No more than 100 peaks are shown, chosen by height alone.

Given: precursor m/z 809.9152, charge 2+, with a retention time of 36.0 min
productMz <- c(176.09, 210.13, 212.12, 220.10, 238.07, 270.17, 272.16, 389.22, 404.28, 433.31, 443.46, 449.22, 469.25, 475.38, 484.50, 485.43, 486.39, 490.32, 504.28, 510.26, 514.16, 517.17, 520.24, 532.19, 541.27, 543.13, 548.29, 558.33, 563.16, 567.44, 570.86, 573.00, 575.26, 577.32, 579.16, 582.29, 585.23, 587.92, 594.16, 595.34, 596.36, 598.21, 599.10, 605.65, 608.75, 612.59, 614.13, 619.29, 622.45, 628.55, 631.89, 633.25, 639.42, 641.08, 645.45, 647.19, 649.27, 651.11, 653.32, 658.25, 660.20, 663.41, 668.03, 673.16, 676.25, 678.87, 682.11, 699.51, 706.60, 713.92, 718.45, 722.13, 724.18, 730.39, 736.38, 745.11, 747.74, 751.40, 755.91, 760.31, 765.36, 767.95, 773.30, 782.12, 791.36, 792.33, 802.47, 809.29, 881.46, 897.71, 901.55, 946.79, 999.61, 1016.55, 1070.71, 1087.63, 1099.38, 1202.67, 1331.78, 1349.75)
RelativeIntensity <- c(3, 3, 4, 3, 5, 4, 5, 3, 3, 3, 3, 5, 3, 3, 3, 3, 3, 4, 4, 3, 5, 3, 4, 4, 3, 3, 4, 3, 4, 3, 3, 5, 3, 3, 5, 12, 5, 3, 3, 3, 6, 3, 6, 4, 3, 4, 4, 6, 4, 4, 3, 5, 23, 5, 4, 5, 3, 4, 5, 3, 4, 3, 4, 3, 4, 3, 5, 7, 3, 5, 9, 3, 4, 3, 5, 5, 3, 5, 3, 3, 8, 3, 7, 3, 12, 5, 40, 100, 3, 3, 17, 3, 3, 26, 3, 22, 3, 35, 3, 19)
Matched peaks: [(270.17, "b3"), (272.16, "y2"), (389.22, "a4"), (504.28, "a5"), (532.19, "b5"), (582.29, "y5"), (639.42, "y6"), (718.45, "b7"), (802.47, "y7"), (901.55, "y8"), (999.61, "y9-NH3"), (1016.55, "y9"), (1087.63, "y10"), (1202.67, "y11"), (1331.78, "y12-H2O"), (1349.75, "y12")]
Potential peptides:
1) VGLFDADVYGPNVPR (99%)
Modifications: none; Chemical formula: C74H111N19O22; Monoisotopic mass: 1617.8151 Da; Explained intensity: 35%; Stretches of unproven order: V1-L3, P11-V13, P14-R15

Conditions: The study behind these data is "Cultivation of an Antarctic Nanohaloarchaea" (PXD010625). Experimental condition: run type: fraction series; organism: Candidatus Nanohaloarchaeum antarcticus with Halorubrum lacusprofundi (enrichment co-culture); material: cells (whole cell protein extract); extract: SDS-PAGE gel slice, in-gel trypsin digest; fraction: gel slice above 315 kDa. The protease here was trypsin. Acquisition was done on Orbitrap Fusion Lumos. Fragments were measured at unit resolution, so match them within 0.5 m/z.